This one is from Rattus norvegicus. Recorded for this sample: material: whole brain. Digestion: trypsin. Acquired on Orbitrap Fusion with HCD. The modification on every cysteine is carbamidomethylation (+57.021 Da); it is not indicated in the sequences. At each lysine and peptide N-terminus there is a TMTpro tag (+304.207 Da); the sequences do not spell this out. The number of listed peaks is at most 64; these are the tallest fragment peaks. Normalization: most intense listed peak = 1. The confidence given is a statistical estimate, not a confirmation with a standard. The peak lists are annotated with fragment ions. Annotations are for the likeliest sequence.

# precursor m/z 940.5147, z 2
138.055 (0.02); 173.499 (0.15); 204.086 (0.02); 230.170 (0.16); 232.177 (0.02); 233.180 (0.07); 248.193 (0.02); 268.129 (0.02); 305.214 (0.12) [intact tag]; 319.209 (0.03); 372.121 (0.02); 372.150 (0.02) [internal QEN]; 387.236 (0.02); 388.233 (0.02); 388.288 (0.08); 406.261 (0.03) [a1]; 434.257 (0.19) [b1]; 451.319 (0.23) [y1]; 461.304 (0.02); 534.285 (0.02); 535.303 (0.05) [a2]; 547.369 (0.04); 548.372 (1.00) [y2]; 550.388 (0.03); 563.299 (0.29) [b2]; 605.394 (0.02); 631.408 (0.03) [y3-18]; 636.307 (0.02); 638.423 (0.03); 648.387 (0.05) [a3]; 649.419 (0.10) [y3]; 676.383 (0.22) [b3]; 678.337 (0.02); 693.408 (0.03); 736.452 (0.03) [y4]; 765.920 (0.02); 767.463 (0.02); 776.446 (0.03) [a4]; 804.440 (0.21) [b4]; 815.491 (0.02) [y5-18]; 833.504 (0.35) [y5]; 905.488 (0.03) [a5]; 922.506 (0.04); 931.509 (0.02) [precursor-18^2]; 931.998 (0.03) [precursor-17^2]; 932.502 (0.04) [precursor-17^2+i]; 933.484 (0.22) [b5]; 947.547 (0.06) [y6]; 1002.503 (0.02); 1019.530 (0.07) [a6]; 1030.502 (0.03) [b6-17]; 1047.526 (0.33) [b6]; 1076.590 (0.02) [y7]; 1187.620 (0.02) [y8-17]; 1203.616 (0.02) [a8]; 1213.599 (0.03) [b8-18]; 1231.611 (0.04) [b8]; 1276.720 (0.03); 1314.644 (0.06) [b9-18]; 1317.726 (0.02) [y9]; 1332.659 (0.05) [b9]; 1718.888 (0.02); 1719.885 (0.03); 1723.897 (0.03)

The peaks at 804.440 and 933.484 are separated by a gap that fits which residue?
The separation is 129.044, consistent with glutamate (E) at residue mass 129.043.

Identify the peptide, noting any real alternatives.
EELQENPSTPK
Certainty: 99%

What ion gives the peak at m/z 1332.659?
You are looking at b9 at m/z 1332.659, which corresponds to the first 9 residues (EELQENPST), charge 1+.

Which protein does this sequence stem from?
Serine/threonine-protein kinase TAO2 (Taok2, Q9JLS3), residues 598 to 608.

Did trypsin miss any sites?
There are none.

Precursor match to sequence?
The computed m/z is 940.5165; the error is therefore -1.9 ppm.